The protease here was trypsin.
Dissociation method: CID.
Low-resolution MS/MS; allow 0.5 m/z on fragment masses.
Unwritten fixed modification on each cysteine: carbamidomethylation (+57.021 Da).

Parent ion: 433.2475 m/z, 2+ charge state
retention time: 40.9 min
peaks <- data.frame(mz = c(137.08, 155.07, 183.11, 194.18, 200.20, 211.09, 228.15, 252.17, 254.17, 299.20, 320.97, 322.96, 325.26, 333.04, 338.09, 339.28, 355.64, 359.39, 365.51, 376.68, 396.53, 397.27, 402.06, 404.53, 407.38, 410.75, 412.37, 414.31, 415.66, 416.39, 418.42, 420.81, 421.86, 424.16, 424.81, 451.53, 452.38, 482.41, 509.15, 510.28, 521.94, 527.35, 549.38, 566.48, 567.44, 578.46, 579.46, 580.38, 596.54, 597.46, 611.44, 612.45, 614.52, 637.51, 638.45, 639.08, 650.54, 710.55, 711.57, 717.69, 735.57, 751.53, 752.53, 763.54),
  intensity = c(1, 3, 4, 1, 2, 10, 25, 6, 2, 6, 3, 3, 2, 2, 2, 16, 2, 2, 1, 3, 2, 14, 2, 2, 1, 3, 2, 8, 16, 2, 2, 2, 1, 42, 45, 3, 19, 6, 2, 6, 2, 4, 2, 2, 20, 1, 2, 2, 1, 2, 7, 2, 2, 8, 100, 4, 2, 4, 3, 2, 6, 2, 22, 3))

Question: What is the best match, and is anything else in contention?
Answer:
1) LNADLSPK[Label:13C(6)15N(2)] - near certain

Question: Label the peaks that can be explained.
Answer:
y1	155.07
b2-NH3	211.09
b2	228.15
y2	252.17
b3	299.20
y3	339.28
b4-NH3	397.27
b4	414.31
precursor-H2O++	424.16
y4	452.38
b5-NH3	510.28
b5	527.35
y5	567.44
b6	614.52
y6	638.45
y7	752.53

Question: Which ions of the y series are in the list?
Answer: y1, y2, y3, y4, y5, y6 and y7.

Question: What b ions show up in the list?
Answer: b2, b3, b4, b5 and b6.

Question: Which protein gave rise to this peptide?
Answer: Uncharacterized protein (NWMN_1635, A0A0H3KDC8), residues 85 to 92.